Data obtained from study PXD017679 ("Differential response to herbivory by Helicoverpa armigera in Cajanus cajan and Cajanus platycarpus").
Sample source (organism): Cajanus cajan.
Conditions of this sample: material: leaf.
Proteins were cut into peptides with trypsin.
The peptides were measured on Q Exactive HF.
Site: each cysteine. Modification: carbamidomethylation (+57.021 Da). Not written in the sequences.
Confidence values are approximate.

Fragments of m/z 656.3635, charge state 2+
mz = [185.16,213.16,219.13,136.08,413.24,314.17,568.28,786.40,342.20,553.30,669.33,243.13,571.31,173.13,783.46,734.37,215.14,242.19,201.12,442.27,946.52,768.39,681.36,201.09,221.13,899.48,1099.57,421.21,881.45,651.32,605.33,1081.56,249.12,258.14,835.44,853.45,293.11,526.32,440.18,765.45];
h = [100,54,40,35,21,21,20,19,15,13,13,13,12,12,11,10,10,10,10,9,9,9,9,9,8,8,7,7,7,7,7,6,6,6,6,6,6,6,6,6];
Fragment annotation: y2 +TV 219.13; y6 786.40; y7 +I 899.48; y9 +EA 1099.57; b2 +VL 213.16; b3 +E 342.20; b4 +A 413.24; b5 +I 526.32; b7 +KE 783.46; b8 +Y 946.52; y2-H2O 201.12; y6-H2O 768.39; y9-H2O 1081.56; b7-H2O 765.45; a2 185.16; internal EA 201.09; internal LE-CO 215.14; internal FT-CO 221.13; internal IK 242.19; internal LE 243.13; internal FT 249.12; internal KE 258.14; internal EY 293.11; internal LEA 314.17; internal KEY 421.21; internal EYF 440.18; internal EAIK 442.27; internal KEYF 568.28; imm(Y) 136.08
Hits: {"VLEAIKEYFTV": "near certain, 99%"}
Formula: C63H98N12O18
Theoretical neutral mass: 1310.7122 Da
Precursor mass error: +0.2 ppm
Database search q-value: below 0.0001
Source protein: red chlorophyll catabolite reductase (KK1_006111, A0A151U2F9)
Residues: 305-315
Organism: Cajanus cajan
Neutral mass: 1310.712 Da
Residues the ladder does not order: V1-L2, K6-E7, T10-V11